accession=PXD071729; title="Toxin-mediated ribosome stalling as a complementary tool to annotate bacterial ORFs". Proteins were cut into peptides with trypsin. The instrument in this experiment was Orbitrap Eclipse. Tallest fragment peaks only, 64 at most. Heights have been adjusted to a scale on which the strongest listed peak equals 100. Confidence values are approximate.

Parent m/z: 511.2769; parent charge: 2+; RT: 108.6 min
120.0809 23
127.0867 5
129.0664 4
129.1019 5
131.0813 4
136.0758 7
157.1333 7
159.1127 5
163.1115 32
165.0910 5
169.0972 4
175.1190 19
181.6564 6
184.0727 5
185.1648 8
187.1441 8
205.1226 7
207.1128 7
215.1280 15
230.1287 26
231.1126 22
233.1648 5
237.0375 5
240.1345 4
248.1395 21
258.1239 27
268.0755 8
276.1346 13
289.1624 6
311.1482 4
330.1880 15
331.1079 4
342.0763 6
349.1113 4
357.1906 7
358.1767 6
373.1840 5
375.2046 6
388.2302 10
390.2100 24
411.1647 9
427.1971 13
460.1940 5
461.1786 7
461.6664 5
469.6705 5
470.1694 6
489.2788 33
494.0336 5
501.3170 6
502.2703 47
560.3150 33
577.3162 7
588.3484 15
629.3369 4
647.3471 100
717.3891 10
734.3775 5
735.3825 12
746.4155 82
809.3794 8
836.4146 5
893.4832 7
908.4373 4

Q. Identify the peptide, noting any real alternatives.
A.
  QFVSAVTNR	99%

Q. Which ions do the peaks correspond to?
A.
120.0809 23 Imm-F
127.0867 5 ?
129.0664 4 ?
129.1019 5 ?
131.0813 4 ?
136.0758 7 ?
157.1333 7 ?
159.1127 5 ?
163.1115 32 ?
165.0910 5 ?
169.0972 4 ?
175.1190 19 y1
181.6564 6 ?
184.0727 5 ?
185.1648 8 ?
187.1441 8 ?
205.1226 7 ?
207.1128 7 ?
215.1280 15 ?
230.1287 26 ?
231.1126 22 ?
233.1648 5 ?
237.0375 5 ?
240.1345 4 ?
248.1395 21 a2
258.1239 27 b2-H2O
268.0755 8 ?
276.1346 13 b2
289.1624 6 y2
311.1482 4 ?
330.1880 15 ?
331.1079 4 ?
342.0763 6 ?
349.1113 4 ?
357.1906 7 b3-H2O
358.1767 6 b3-NH3
373.1840 5 y3-NH3
375.2046 6 b3
388.2302 10 ?
390.2100 24 y3
411.1647 9 ?
427.1971 13 ?
460.1940 5 ?
461.1786 7 ?
461.6664 5 ?
469.6705 5 ?
470.1694 6 ?
489.2788 33 y4
494.0336 5 ?
501.3170 6 ?
502.2703 47 parent-H2O 2+
560.3150 33 y5
577.3162 7 ?
588.3484 15 ?
629.3369 4 y6-H2O
647.3471 100 y6
717.3891 10 ?
734.3775 5 ?
735.3825 12 ?
746.4155 82 y7
809.3794 8 ?
836.4146 5 ?
893.4832 7 y8
908.4373 4 ?

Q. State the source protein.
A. Conserved protein (Rv3850, P96227), residues 166 to 174.

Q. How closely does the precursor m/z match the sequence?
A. With a calculated m/z of 511.2749, the error comes to +3.9 ppm.

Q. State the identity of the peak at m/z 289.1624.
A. The m/z 289.1624 peak is y2, meaning the last 2 residues (NR), charge 1+.